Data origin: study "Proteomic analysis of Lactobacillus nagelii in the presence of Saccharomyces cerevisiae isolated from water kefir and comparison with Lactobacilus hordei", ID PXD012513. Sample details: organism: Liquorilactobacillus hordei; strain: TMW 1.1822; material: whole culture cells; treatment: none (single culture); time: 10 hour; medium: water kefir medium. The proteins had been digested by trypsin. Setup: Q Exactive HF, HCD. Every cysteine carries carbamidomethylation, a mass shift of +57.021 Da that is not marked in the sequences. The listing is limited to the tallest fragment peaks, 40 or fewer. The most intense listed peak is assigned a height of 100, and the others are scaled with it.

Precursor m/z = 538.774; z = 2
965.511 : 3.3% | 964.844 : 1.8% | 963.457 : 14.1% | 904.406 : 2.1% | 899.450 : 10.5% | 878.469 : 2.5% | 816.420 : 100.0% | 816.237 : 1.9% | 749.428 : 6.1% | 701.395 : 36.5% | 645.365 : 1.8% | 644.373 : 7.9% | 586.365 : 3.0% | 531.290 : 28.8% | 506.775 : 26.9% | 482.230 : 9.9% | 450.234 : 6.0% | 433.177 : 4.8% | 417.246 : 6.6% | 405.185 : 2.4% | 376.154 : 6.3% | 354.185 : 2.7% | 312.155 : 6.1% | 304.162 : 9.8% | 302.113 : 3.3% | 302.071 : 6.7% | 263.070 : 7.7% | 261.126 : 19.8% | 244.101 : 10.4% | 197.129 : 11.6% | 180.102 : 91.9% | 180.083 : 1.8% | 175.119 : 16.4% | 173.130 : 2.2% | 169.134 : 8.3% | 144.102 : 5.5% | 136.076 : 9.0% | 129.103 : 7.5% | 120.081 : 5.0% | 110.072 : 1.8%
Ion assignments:
y1	175.119
y2	304.162
y3	417.246
y4	531.290
y5	644.373
y6	701.395
y7	816.420
y8	963.457
y8++	482.230
b2	261.126
b3	376.154
b4	433.177
y8-CH4SO++	450.234
b2-CH4SO	197.129
b3-CH4SO	312.155
parent-CH4SO++	506.775
int M[+15.9949]D	263.070
First choice: LM[+15.9949]DGINLER
How sure: 0.99
Molecular formula: C44H77N13O16S; Share of listed intensity explained: 63%; Bond coverage: 8 of 8; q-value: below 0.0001; Taxon: Liquorilactobacillus hordei; Precursor neutral mass: 1075.533 Da